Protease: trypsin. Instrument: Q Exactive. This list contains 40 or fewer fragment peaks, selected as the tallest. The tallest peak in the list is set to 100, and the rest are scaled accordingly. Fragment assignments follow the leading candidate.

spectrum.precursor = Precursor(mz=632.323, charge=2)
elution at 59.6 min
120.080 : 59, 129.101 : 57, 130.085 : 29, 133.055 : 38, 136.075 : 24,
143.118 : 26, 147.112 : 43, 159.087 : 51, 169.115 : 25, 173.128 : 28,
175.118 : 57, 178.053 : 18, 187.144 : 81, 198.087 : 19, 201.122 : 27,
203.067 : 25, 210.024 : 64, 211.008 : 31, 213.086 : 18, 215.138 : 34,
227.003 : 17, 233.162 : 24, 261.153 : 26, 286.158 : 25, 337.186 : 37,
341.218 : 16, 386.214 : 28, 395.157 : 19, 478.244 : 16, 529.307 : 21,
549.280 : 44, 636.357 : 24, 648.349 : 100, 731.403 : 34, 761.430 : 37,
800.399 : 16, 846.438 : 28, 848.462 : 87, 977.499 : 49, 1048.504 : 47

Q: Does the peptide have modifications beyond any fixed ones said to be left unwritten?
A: No reportable modification.

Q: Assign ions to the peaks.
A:
  175.118 y1
  478.244 y4
  549.280 y5
  648.349 y6
  761.430 y7
  848.462 y8
  977.499 y9

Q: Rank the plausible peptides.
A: AGGTESIVAAMTR
Match confidence: high, 99%

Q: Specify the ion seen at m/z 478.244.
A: Ion: y4. m/z: 478.244. Corresponds to the last 4 residues (AMTR), charge 1+.

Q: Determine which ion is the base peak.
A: The peak at m/z 648.349 belongs to y6, i.e. the last 6 residues (VAAMTR), charge 1+.

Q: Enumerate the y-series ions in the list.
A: y1, y4, y5, y6, y7, y8 and y9.